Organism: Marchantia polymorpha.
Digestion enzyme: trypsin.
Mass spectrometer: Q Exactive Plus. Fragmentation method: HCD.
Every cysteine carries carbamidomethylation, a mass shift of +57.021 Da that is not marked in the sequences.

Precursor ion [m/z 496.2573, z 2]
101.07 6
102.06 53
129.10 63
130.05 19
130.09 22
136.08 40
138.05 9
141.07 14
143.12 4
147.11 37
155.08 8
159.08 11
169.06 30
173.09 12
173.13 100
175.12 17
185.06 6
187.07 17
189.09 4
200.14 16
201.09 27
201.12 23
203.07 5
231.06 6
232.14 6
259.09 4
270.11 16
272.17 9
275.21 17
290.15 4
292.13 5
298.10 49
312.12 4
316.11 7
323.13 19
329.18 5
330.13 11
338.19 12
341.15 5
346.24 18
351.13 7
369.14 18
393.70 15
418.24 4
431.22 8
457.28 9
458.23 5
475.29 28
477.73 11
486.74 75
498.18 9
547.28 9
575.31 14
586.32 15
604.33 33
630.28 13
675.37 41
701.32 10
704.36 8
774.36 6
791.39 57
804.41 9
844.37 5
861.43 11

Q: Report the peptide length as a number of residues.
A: Number of residues: 9.

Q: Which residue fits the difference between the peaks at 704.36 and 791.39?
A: The match is serine (S): gap 87.03, residue mass 87.03.

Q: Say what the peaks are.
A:
y1	147.11
y5	575.31
y6	704.36
y7	791.39
b2	201.12
y1-18	129.10
y1-17	130.09
y7-17	774.36
a2	173.13
imm E	102.06

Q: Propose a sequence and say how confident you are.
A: SLSESNNLK (98%)

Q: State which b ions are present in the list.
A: b2.

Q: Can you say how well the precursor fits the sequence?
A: Calculated m/z 496.2564 implies an error of +1.9 ppm.